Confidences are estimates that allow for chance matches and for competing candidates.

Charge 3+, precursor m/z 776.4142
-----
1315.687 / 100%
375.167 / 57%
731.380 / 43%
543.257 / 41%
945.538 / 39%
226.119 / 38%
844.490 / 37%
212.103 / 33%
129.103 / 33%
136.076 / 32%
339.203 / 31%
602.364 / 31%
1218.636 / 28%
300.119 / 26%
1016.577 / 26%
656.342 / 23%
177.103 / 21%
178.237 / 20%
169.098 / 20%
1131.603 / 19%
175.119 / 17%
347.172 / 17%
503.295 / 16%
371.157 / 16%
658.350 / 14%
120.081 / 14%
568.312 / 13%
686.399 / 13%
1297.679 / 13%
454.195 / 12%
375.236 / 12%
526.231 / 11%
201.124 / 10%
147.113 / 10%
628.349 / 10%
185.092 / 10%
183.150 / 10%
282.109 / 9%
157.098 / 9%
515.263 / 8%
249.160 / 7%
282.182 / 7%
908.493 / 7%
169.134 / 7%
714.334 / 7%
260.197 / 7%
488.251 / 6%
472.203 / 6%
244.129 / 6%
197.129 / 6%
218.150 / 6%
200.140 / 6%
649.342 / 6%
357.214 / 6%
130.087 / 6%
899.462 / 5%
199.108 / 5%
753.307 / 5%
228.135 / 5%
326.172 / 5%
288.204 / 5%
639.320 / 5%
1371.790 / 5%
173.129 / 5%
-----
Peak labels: y1+ (175.119); y2+ (288.204); y3+ (375.236); y4+ (503.295); y5+ (602.364); y7+ (844.490); y8+ (945.538); y9+ (1016.577); y10+ (1131.603); y11+ (1218.636); y12+ (1315.687); y12++ (658.350); b1+ (157.098); b2+ (244.129); b3+ (357.214); b5+ (568.312); b6+ (731.380); b8+ (899.462); y12-H2O+ (1297.679); y12-H2O++ (649.342); b2-H2O+ (226.119); b3-H2O+ (339.203); a1+ (129.103); int(PA) (169.098); int(SL-CO) (173.129); int(PS) (185.092); int(VQ-CO) (200.140); int(SL) (201.124); int(PN) (212.103); int(VQ) (228.135); int(PSD-H2O) (282.109); int(PAI) (282.182); int(PSD) (300.119); int(PSDA) (371.157); int(PNY) (375.167); int(PSDAT) (472.203); int(LPNY) (488.251); int(PNYPA) (543.257); int(PNYPAI) (656.342); imm Y (136.076)
Proposed peptides: {"[Carbamidomethyl]-VSLPNYPAIPSDATLEVQSLR": "90%"}
Elemental formula: C103H167N27O34; Calculated monoisotopic mass: 2326.2169 Da; Precursor mass error: +1.7 ppm; Explained intensity: 79%; Bond coverage: 17 of 20; Species: Homo sapiens; Stretches of unproven order: P4-N5, P7-A8, L15-E16

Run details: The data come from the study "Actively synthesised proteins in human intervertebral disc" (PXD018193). The sample comes from Homo sapiens. The study examines newly synthesised proteins in human intervertebral disc tissue to compare young (scoliosis surgery) and aged degenerated discs. Nucleus pulposus and annulus fibrosus explants were cultured ex vivo with heavy arginine and lysine so that only newly made proteins carry the label. Sample details: material: nucleus pulposus; clinical group: adolescent idiopathic scoliosis (young, non-degenerated); treatment: ex vivo explant culture with heavy arginine and lysine in hypoxia (1% oxygen); time: 7 days; medium: arginine- and lysine-free alpha-MEM with 10% dialysed FBS, Arg6 and Lys4. The protein sample was treated with trypsin for digestion. Acquisition details: instrument Orbitrap Fusion Lumos, fragmentation HCD.